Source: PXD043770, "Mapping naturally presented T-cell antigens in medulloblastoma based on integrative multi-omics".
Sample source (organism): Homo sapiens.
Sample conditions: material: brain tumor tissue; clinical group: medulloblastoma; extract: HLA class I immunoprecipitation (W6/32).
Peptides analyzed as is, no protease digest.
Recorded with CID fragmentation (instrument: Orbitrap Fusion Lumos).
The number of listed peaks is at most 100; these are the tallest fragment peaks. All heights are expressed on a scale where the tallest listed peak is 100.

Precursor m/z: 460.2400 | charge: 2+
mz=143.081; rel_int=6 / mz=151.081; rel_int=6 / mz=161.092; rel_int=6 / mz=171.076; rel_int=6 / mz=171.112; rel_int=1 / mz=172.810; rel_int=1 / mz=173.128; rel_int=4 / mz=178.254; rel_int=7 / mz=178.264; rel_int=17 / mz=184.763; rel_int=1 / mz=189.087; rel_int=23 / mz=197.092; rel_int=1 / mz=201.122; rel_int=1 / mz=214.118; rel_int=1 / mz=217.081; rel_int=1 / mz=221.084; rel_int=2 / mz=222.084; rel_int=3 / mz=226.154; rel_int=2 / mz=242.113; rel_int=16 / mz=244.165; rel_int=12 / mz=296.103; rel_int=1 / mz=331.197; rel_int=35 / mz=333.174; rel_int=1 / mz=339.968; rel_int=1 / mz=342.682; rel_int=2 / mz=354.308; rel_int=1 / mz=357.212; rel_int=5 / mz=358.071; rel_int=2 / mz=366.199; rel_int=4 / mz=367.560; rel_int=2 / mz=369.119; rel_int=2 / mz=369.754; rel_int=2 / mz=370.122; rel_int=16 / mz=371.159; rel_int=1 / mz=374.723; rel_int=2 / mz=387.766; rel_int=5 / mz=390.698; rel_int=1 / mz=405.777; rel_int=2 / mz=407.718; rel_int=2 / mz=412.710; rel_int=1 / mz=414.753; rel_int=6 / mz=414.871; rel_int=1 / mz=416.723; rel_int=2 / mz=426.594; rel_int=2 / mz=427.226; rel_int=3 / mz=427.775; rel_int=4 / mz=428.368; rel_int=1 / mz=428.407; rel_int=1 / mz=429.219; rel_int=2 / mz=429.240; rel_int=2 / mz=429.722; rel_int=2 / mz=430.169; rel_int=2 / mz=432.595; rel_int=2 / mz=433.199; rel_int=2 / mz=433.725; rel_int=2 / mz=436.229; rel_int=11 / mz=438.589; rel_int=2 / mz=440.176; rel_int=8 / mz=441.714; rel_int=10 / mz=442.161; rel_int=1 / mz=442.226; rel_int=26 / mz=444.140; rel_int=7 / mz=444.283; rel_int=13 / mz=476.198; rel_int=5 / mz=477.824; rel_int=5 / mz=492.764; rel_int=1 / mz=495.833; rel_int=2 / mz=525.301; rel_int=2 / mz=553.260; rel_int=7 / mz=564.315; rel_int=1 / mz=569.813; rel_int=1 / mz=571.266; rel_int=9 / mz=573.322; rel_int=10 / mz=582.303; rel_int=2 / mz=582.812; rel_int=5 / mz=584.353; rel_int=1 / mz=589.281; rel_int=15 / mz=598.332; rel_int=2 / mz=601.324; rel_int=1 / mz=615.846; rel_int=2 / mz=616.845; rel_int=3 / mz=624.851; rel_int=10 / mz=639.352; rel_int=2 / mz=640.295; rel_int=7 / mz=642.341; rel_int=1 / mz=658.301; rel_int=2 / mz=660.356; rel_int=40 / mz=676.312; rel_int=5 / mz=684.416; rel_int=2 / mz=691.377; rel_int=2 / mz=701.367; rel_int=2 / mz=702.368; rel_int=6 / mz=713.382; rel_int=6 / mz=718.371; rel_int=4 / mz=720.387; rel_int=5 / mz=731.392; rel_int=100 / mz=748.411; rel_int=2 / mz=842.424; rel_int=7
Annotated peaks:
ion	m/z
a_2+	161.092
b_2-H2O+	171.076
internal LS-CO	173.128
b_2+	189.087
internal LS	201.122
internal SE	217.081
y_2-H2O+	226.154
b_3-H2O+	242.113
y_2+	244.165
y_3+	331.197
y_7++	366.199
y_8-H2O++	407.718
y_8++	416.723
y_4+	444.283
b_5+	476.198
b_6-H2O+	571.266
y_5+	573.322
b_6+	589.281
y_6-H2O+	642.341
b_7-H2O+	658.301
y_6+	660.356
b_7+	676.312
y_7-H2O+	713.382
y_7+	731.392
Putative peptide: STASELSPK (almost certain)
Molecular formula: C38H66N10O16; Calculated mass: 918.4658 Da; Mass error: -0.4 ppm; Bond coverage: 7 of 8; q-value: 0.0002; From protein: MAP7 domain-containing protein 1 (MAP7D1, Q3KQU3); Species: Homo sapiens; Precursor neutral mass: 918.465 Da; Order taken from the database: P8-K9